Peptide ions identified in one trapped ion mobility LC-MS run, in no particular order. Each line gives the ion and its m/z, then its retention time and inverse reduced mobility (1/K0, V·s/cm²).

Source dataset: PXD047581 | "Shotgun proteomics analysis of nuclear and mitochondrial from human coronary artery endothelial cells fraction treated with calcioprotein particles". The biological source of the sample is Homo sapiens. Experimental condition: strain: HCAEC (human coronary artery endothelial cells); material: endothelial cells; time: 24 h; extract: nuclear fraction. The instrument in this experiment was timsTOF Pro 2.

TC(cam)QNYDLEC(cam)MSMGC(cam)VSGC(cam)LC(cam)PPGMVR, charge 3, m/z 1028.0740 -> 1/K0 1.161, RT 42.1 min
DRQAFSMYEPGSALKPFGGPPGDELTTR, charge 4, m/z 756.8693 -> 1/K0 0.973, RT 38.5 min
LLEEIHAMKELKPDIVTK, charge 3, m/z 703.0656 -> 1/K0 0.970, RT 29.9 min
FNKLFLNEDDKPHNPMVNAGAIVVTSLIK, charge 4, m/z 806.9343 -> 1/K0 1.072, RT 44.3 min
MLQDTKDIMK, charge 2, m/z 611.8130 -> 1/K0 0.941, RT 14.5 min
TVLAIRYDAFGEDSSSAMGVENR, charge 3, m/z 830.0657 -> 1/K0 1.059, RT 35.3 min
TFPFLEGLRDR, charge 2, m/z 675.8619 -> 1/K0 0.990, RT 36.0 min
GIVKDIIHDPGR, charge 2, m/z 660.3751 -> 1/K0 0.978, RT 15.9 min
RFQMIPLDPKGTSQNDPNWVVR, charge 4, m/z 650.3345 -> 1/K0 0.934, RT 34.7 min
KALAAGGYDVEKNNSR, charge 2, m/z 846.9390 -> 1/K0 1.063, RT 8.5 min
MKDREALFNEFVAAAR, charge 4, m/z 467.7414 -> 1/K0 0.800, RT 30.5 min
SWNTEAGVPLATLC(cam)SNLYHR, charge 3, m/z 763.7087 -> 1/K0 0.949, RT 40.1 min
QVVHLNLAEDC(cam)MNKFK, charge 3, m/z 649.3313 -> 1/K0 0.951, RT 25.6 min
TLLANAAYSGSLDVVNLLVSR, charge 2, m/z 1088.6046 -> 1/K0 1.281, RT 51.6 min
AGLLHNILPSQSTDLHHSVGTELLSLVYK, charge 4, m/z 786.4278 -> 1/K0 0.987, RT 45.8 min
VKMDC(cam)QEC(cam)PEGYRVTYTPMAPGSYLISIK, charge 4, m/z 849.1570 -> 1/K0 1.044, RT 38.8 min
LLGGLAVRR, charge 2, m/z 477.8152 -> 1/K0 0.877, RT 15.9 min
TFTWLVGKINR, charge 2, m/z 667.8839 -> 1/K0 0.995, RT 31.5 min
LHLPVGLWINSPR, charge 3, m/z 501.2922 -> 1/K0 0.791, RT 40.6 min
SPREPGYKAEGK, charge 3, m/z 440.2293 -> 1/K0 0.790, RT 6.9 min
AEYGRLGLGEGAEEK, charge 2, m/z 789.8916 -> 1/K0 1.050, RT 15.2 min
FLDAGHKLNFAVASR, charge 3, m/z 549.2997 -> 1/K0 0.831, RT 24.6 min
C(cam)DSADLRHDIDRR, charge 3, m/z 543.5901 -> 1/K0 0.821, RT 9.2 min